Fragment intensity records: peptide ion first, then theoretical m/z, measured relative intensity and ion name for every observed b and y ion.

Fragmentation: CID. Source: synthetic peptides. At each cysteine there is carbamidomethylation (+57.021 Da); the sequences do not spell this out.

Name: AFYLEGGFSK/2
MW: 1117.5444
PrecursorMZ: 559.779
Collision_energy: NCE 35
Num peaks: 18
219.113 22 b2
234.145 4 y2
381.213 5 y3
382.176 30 b3
438.235 6 y4
450.727 30 y8^2+
495.256 65 y5
495.260 65 b4
524.261 6 y9^2+
624.299 76 y6
624.303 76 b5
681.324 4 b6
737.383 46 y7
738.346 17 b7
885.414 8 b8
900.446 100 y8
972.446 6 b9
1047.515 1 y9

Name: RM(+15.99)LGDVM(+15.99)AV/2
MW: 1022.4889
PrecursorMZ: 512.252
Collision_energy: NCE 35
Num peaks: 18
189.123 9 y2
237.628 1 b4^2+
304.144 1 b2
336.159 6 y3
344.676 1 b6^2+
417.228 2 b3
418.194 26 b7^2+
435.227 3 y4
453.712 100 b8^2+
474.249 1 b4
550.254 1 y5
589.276 4 b5
607.276 1 y6
688.345 10 b6
720.360 1 y7
835.380 27 b7
867.395 1 y8
906.417 5 b8

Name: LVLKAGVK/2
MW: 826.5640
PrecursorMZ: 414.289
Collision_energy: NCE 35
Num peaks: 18
147.113 3 y1
213.160 23 b2
246.181 1 y2
251.671 1 y5^2+
291.702 1 b6^2+
303.203 1 y3
308.213 9 y6^2+
326.244 2 b3
341.237 1 b7^2+
357.747 15 y7^2+
374.240 7 y4
454.339 1 b4
502.335 13 y5
525.376 1 b5
582.397 1 b6
615.419 100 y6
681.466 8 b7
714.487 5 y7

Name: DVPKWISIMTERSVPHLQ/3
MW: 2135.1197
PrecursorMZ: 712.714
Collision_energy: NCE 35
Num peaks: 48
215.103 1 b2
260.160 4 y2
297.174 1 y5^2+
312.155 1 b3
370.211 1 b6^2+
397.219 2 y3
418.741 2 y7^2+
440.250 1 b4
470.269 1 b8^2+
483.262 1 y8^2+
494.272 23 y4
533.786 1 y9^2+
535.789 1 b9^2+
586.313 2 b10^2+
593.341 8 y5
599.306 7 y10^2+
626.330 69 b5
650.834 4 b11^2+
655.848 5 y11^2+
680.373 7 y6
699.364 13 y12^2+
728.884 1 b12^2+
739.414 1 b6
755.906 32 y13^2+
772.401 3 b13^2+
821.935 23 b14^2+
826.446 5 b7
836.474 2 y7
848.946 100 y14^2+
870.461 6 b15^2+
912.993 14 y15^2+
938.991 40 b16^2+
961.519 49 y16^2+
965.516 2 y8
995.533 18 b17^2+
1066.564 2 y9
1070.570 1 b9
1171.618 1 b10
1197.604 1 y10
1300.661 1 b11
1310.688 1 y11
1397.721 1 y12
1456.762 1 b12
1510.805 1 y13
1543.794 1 b13
1642.862 1 b14
1696.884 1 y14
1739.915 1 b15

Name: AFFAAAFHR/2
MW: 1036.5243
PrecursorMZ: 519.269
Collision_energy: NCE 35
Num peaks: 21
175.119 7 y1
219.113 22 b2
265.645 1 y4^2+
301.164 7 y5^2+
312.178 18 y2
336.682 4 y6^2+
366.181 35 b3
410.217 100 y7^2+
432.214 4 b8^2+
437.218 20 b4
459.246 43 y3
483.751 16 y8^2+
508.255 26 b5
530.283 56 y4
579.293 18 b6
601.320 80 y5
672.358 66 y6
726.361 7 b7
819.426 58 y7
863.420 17 b8
966.494 1 y8

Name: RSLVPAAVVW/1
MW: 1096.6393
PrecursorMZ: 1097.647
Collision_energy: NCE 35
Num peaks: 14
357.224 2 b3
403.234 2 y3
456.293 10 b4
474.271 2 y4
545.308 2 y5
553.346 3 b5
624.383 6 b6
642.361 12 y6
695.420 10 b7
741.429 2 y7
794.488 23 b8
854.513 1 y8
893.557 100 b9
941.545 1 y9

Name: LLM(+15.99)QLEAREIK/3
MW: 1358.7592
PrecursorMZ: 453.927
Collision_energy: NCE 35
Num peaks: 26
147.113 1 y1
195.123 1 y3^2+
227.175 7 b2
260.197 8 y2
273.174 1 y4^2+
308.692 9 y5^2+
373.214 2 y6^2+
374.211 1 b3
389.239 1 y3
429.756 3 y7^2+
486.271 3 b8^2+
493.785 9 y8^2+
502.269 1 b4
550.792 13 b9^2+
567.303 100 y9^2+
607.334 1 b10^2+
615.353 2 b5
616.378 2 y5
623.845 26 y10^2+
744.396 1 b6
745.420 1 y6
815.433 1 b7
858.504 1 y7
971.534 1 b8
986.563 1 y8
1100.577 1 b9

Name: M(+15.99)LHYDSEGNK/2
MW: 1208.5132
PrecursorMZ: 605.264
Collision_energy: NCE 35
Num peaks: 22
261.127 5 b2
261.156 5 y2
318.177 10 y3
325.143 1 y6^2+
398.186 15 b3
406.675 1 y7^2+
447.220 1 y4
475.190 100 b8^2+
475.204 100 y8^2+
531.746 3 y9^2+
532.211 3 b9^2+
534.252 27 y5
561.249 6 b4
649.279 18 y6
676.276 22 b5
763.308 2 b6
812.342 46 y7
892.351 15 b7
949.372 36 b8
949.401 36 y8
1062.485 4 y9
1063.415 11 b9

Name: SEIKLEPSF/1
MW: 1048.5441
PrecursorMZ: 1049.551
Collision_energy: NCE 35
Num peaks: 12
330.166 2 b3
350.171 2 y3
458.261 5 b4
479.214 1 y4
571.345 19 b5
592.298 1 y5
700.388 100 b6
720.393 8 y6
797.440 3 b7
833.477 16 y7
884.472 9 b8
962.519 1 y8

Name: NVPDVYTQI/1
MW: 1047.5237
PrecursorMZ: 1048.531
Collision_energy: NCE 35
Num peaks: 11
361.208 1 y3
426.198 1 b4
524.271 5 y4
525.267 6 b5
623.340 2 y5
688.330 15 b6
738.367 1 y6
789.378 13 b7
835.420 100 y7
917.436 30 b8
934.488 3 y8

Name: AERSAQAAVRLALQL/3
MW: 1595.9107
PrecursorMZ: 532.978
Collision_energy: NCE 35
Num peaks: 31
201.087 1 b2
258.132 1 b5^2+
260.160 4 y2
322.162 1 b6^2+
357.188 1 b3
357.237 1 y6^2+
357.680 1 b7^2+
373.245 11 y3
393.199 3 b8^2+
442.290 1 y8^2+
442.733 2 b9^2+
444.220 1 b4
444.282 1 y4
477.808 1 y9^2+
515.257 2 b5
520.783 5 b10^2+
557.366 1 y5
577.325 5 b11^2+
577.356 5 y11^2+
612.844 38 b12^2+
643.316 1 b6
669.386 28 b13^2+
713.467 1 y6
714.353 1 b7
733.415 100 b14^2+
763.444 1 y14^2+
785.390 1 b8
812.535 1 y7
883.572 1 y8
884.458 1 b9
954.609 1 y9